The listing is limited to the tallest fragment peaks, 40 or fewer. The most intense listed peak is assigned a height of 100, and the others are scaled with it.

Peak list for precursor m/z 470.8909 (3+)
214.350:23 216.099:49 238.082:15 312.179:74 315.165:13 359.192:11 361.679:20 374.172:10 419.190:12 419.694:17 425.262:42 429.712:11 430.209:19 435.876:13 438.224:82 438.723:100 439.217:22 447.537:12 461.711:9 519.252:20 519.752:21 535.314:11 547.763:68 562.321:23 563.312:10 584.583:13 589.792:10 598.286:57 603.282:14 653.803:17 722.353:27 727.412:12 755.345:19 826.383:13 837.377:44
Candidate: SQTGK[Lactyl]DC[Carbamidomethyl]HLHR
Probability: 90%
Alternative assignments: none
Theoretical neutral mass: 1409.6470 Da; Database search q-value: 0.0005; Protein match: Probable JmjC domain-containing histone demethylation protein 2C (JMJD1C, Q15652); Neutral mass: 1409.651 Da; Order not fixed by the main ion series: S1-Q2, H10-R11
Peak labels: b2 = 216.099; y2 = 312.179; int. TGK[Lactyl] = 359.192; y5(2+) = 361.679; b4 = 374.172; y6(2+) = 419.190; y3 = 425.262; y7(2+) = 519.252; y7(2+) M+1 = 519.752; y8(2+) = 547.763; y4 = 562.321; y9(2+) = 598.286; y10-NH3(2+) = 653.803; y5 = 722.353; y6 = 837.377

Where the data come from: This sample is of Homo sapiens origin. The sample: strain: HepG2; material: cells; health: hepatoblastoma; genotype: wild type; extract: lysine lactylation peptide enrichment (pan anti-Kla). Cleavage enzyme: trypsin. Acquired on Q Exactive HF with HCD.